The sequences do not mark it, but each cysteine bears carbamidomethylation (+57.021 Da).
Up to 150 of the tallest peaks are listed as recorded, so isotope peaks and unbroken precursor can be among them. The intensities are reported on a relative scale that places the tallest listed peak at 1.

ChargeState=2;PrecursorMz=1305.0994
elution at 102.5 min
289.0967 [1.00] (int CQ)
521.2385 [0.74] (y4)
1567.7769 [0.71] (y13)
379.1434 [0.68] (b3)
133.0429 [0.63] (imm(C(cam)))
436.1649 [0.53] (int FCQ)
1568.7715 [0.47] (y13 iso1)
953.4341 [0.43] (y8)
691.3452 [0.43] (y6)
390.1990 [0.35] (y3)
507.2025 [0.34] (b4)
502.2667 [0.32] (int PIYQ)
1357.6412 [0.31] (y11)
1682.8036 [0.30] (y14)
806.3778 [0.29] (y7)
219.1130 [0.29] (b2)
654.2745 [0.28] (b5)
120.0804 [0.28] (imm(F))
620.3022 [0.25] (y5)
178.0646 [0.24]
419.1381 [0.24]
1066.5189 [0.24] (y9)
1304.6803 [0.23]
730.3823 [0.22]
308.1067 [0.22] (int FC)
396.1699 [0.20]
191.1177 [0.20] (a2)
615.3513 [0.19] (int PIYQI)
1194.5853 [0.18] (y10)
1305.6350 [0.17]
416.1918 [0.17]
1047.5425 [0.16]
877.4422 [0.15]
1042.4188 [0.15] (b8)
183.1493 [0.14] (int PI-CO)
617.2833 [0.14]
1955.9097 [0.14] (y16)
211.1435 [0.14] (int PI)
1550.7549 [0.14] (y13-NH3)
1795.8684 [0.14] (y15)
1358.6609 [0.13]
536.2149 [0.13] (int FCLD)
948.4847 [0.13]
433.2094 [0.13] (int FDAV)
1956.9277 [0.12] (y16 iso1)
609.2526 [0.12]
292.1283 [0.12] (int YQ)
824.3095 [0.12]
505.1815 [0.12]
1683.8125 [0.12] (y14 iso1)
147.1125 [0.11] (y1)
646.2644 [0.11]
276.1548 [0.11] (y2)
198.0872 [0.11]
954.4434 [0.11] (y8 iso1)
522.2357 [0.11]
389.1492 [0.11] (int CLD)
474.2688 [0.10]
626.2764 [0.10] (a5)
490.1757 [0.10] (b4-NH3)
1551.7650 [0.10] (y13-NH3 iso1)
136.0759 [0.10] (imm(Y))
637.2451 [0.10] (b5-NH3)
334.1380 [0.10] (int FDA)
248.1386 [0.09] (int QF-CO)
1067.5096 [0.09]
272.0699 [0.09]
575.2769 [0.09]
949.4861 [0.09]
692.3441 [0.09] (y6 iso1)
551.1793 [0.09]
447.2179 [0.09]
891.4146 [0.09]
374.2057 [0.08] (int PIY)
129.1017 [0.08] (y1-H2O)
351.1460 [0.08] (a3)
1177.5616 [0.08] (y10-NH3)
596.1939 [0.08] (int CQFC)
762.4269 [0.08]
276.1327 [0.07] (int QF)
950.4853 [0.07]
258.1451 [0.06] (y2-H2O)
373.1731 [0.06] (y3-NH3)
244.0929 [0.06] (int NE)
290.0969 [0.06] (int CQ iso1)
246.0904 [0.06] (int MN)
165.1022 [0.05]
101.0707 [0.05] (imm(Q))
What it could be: {"AFCQFCLDPIYQIFDAVMNEK": "99%"}
Mods: only the fixed ones
Formula: C118H173N27O34S3
Theoretical neutral mass: 2608.1800 Da
Intensity explained: 77%
Backbone bonds with an ion: 18 of 20
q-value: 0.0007
Stretches of unproven order: A1-F2, P9-I10

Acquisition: The digest was prepared with trypsin. Fragmentation: HCD; instrument: LTQ Orbitrap Elite.